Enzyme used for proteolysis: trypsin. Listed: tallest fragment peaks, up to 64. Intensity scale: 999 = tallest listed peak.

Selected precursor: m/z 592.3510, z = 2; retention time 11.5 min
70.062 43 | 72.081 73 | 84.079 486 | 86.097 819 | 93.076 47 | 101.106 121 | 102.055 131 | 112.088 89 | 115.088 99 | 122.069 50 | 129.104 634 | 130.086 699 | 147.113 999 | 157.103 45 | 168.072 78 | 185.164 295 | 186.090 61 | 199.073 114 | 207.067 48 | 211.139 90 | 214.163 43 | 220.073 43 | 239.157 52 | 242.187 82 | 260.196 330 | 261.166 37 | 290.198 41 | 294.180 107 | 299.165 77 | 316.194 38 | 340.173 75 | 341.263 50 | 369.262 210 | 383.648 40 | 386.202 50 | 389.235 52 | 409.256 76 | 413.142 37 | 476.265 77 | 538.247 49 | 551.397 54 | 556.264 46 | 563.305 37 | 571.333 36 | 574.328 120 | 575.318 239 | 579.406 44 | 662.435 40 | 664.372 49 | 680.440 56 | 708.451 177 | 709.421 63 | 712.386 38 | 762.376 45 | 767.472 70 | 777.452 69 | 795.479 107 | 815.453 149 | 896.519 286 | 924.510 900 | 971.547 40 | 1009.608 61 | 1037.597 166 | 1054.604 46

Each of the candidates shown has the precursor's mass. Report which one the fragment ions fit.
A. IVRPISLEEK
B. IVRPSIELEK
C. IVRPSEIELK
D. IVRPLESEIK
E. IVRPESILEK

Option: D; peptide: IVRPLESEIK. Tally of matched b and y ions: 7 for A, 8 for B, 10 for C, 13 for D and 7 for E.

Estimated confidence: confident
Annotated peaks: 70.062: imm(P), 72.081: imm(V), 84.079: imm(K-NH3), 86.097: imm(L/I), 101.106: imm(K), 102.055: imm(E), 112.088: imm(R-NH3), 129.104: y1-H2O+, 130.086: y1-NH3+, 147.113: y1+, 185.164: a2+, 242.187: y2-H2O+, 260.196: y2+, 290.198: b5++, 341.263: a3+, 369.262: b3+, 389.235: y3+, 476.265: y4+, 551.397: a5+, 556.264: int PLESE, 579.406: b5+, 680.440: a6+, 708.451: b6+, 767.472: a7+, 777.452: b7-H2O+, 795.479: b7+, 815.453: y7+, 896.519: a8+, 924.510: b8+, 971.547: y8+, 1009.608: a9+, 1037.597: b9+